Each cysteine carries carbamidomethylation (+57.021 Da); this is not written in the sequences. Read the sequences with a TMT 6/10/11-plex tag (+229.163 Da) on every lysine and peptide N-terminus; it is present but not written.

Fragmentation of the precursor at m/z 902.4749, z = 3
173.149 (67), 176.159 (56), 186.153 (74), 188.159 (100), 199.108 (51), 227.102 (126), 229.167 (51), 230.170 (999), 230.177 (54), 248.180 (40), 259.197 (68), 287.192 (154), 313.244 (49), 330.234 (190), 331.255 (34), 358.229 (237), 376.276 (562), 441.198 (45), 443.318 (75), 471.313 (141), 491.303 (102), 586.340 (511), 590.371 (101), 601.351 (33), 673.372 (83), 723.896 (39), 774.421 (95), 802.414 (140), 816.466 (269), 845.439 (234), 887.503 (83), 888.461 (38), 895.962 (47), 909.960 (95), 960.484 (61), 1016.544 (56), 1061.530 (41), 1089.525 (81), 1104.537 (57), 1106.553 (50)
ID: GALDSETGEKQDEAPEVDK - 99%
Mods: only the fixed ones | Formula: C106[13C]12H192N25[15N]3O43 | Calculated monoisotopic mass: 2704.4012 Da | Measured neutral mass: 2704.403 Da | Order not fixed by the main ion series: T7-G8, Q11-D12, P15-E16
Fragment ions:
173.149 67 none
176.159 56 none
186.153 74 none
188.159 100 none
199.108 51 internal PE-CO
227.102 126 internal PE
229.167 51 none
230.170 999 tag ion
230.177 54 none
248.180 40 none
259.197 68 a1
287.192 154 b1
313.244 49 none
330.234 190 a2
331.255 34 none
358.229 237 b2
376.276 562 y1
441.198 45 internal PEVD
443.318 75 a3
471.313 141 b3
491.303 102 y2
586.340 511 b4
590.371 101 y3
601.351 33 internal KQD
673.372 83 b5
723.896 39 b10++
774.421 95 a6
802.414 140 b6
816.466 269 y5
845.439 234 b12++
887.503 83 y6
888.461 38 none
895.962 47 none
909.960 95 b13++
960.484 61 b8
1016.544 56 y7
1061.530 41 a9
1089.525 81 b9
1104.537 57 none
1106.553 50 none

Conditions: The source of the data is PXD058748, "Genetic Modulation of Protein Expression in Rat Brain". Sampled organism(s): Rattus norvegicus. Recorded for this sample: material: whole brain. Proteolysis: trypsin. Mass spectrometer Orbitrap Fusion, fragmentation HCD.